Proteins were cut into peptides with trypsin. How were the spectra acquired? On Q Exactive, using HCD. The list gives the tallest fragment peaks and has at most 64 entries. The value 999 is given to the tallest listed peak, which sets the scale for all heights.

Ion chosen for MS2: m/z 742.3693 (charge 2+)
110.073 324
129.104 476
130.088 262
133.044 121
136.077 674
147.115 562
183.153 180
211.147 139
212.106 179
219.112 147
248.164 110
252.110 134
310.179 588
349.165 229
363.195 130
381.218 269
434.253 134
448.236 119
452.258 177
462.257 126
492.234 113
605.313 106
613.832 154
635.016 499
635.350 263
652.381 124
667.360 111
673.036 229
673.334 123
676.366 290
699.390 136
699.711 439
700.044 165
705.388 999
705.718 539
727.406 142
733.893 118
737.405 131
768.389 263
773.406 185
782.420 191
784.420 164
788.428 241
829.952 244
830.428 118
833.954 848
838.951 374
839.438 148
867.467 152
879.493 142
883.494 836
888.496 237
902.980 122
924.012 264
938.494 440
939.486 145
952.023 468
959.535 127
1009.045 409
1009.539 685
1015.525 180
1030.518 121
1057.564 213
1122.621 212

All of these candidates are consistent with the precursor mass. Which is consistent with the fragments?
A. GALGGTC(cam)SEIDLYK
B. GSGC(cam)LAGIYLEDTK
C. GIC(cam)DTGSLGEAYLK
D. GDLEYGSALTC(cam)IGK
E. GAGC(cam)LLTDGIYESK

Answer: B

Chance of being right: 0.99
Matched peaks: 1009.54 (y9), 136.08 (immonium Y), 147.12 (y1), 129.10 (y1-H2O), 938.49 (y8), 768.39 (y6), 130.09 (y1-NH3), 1122.62 (y10), 363.20 (y3), 133.04 (immonium C(cam)), 492.23 (y4), 248.16 (y2)